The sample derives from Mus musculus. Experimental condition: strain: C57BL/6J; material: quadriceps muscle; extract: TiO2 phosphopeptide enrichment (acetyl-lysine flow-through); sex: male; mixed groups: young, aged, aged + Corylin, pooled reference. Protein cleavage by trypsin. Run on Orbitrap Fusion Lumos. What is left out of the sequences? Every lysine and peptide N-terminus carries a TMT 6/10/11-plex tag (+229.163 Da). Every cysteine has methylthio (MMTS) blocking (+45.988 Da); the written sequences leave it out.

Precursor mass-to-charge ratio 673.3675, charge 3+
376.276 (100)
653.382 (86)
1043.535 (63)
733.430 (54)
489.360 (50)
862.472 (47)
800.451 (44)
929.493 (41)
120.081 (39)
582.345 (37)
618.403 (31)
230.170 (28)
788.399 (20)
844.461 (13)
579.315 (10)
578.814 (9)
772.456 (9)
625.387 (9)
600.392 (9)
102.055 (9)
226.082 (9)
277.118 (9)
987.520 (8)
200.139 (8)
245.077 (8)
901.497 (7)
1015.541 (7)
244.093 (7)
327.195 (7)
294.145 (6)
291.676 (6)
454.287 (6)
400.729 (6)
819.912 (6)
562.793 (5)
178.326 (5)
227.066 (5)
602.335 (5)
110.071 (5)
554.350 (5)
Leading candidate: E(-h2o)LQAFENIEDEIK (very likely)
Mods: dehydration on E1
Molecular formula: C85[13C]8H146N18[15N]2O29
Monoisotopic mass: 2017.0774 Da
Precursor error: +1.6 ppm
Explained intensity: 87%
Bonds covered: 11 of 12
Protein: Calsequestrin-1 (Casq1, O09165)
Taxon: Mus musculus
Neutral mass: 2017.081 Da
Order taken from the database: E1-L2
Peak labels:
- 376.276: y1
- 653.382: b4
- 1043.535: b7
- 733.430: y4
- 489.360: y2
- 862.472: y5
- 800.451: b5
- 929.493: b6
- 120.081: Imm-F
- 582.345: b3
- 618.403: y3
- 230.170: cleaved tag
- 844.461: y5-H2O
- 772.456: a5
- 625.387: a4
- 600.392: y3-H2O
- 102.055: Imm-E
- 226.082: int EN-H2O
- 277.118: int FE
- 245.077: int ED
- 901.497: a6
- 1015.541: a7
- 244.093: int EN
- 454.287: b2
- 227.066: int ED-H2O
- 554.350: a3